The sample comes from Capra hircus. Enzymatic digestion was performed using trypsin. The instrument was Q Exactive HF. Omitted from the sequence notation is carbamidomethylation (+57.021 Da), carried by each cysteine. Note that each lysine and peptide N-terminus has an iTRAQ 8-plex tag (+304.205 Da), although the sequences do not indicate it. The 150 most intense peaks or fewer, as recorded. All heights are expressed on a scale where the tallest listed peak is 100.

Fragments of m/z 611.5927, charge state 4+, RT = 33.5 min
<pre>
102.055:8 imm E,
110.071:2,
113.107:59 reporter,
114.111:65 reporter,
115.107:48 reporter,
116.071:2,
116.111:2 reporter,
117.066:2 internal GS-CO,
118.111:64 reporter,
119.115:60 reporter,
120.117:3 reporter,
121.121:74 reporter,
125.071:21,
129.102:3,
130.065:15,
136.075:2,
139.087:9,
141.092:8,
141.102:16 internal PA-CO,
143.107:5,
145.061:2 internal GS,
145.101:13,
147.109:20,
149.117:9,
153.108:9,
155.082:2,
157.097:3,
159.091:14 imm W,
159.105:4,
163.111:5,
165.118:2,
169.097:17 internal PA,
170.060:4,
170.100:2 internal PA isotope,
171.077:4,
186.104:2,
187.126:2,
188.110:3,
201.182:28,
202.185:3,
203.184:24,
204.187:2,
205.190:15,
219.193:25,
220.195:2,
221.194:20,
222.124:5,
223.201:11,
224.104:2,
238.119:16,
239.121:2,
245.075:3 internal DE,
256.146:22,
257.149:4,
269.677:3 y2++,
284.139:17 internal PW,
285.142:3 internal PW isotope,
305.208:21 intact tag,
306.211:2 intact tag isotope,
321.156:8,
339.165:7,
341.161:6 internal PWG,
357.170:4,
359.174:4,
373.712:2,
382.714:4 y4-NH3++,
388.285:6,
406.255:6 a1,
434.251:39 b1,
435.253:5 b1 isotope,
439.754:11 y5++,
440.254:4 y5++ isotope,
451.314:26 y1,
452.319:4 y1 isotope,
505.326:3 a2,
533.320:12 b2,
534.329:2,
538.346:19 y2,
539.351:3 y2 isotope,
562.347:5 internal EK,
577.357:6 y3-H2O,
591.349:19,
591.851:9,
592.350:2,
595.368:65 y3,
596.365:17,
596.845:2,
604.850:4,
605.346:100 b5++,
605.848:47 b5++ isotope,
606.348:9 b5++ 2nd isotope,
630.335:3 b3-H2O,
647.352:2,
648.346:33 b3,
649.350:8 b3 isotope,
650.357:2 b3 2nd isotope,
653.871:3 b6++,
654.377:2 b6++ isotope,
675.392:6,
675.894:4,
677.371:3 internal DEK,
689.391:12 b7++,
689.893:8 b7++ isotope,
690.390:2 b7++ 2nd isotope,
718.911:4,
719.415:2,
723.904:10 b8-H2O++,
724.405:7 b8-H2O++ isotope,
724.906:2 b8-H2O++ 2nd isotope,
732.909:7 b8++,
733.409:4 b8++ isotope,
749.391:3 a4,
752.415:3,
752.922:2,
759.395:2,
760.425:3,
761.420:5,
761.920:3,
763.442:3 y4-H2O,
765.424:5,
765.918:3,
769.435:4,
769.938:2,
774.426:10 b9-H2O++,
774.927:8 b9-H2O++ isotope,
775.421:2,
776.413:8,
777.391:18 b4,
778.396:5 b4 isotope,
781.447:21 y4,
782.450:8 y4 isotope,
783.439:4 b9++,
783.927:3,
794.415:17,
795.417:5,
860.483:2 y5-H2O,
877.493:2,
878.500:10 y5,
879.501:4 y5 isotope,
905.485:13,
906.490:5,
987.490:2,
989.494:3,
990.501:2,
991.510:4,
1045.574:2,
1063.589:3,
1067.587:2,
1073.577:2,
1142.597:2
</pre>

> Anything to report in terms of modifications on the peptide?
No, none to report.

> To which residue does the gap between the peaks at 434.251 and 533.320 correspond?
Difference 99.069, in line with valine (V) (residue mass 99.068).

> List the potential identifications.
EVDEKPASTPWGSK (secure, 99%)

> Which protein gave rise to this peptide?
Actin-related protein 2/3 complex subunit (A0A8C2Y2V7), residues 208 to 221 (not unique: other genes encoding it, 4).